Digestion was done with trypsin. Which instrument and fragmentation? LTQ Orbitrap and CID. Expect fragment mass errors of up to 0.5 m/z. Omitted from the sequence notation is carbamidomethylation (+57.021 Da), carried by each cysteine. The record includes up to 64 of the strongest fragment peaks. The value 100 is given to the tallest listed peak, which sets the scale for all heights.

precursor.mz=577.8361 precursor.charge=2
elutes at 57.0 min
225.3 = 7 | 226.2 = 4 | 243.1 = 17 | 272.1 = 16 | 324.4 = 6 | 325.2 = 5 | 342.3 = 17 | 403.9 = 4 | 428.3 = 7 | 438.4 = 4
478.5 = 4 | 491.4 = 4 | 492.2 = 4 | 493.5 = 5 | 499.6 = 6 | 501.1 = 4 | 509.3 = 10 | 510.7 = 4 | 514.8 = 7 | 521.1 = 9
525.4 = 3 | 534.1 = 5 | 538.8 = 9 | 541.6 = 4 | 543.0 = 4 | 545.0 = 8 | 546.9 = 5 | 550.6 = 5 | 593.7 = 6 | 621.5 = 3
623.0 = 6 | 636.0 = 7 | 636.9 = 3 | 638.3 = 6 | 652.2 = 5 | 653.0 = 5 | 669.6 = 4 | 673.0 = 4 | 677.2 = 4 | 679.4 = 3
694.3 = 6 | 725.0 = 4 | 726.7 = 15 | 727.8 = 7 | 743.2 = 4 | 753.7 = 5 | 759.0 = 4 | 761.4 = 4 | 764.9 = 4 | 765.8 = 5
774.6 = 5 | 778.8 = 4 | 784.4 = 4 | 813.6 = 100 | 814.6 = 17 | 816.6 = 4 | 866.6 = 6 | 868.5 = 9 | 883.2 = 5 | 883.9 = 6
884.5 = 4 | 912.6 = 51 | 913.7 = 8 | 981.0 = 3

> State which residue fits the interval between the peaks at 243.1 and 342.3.
For a gap of 99.2, the match is valine (V), with residue mass 99.1.

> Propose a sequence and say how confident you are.
NKVSGLQGVPR
Estimated confidence: high

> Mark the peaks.
b2-H2O (225.3), b2 (243.1), y2 (272.1), b3-H2O (324.4), b3 (342.3), y4 (428.3), y10++ (521.1), y6 (669.6), y7 (726.7), y7 13C (727.8), b8 (784.4), y8 (813.6), y8 13C (814.6), b9-NH3 (866.6), y9 (912.6), y9 13C (913.7)

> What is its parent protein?
Dihydropyrimidinase-related protein 1 (CRMP1, A0AAA9TEG5), residues 600 to 610.

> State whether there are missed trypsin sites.
1 missed: after K2.

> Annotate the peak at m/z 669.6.
What appears at m/z 669.6 is y6, namely the last 6 residues (LQGVPR), charge 1+.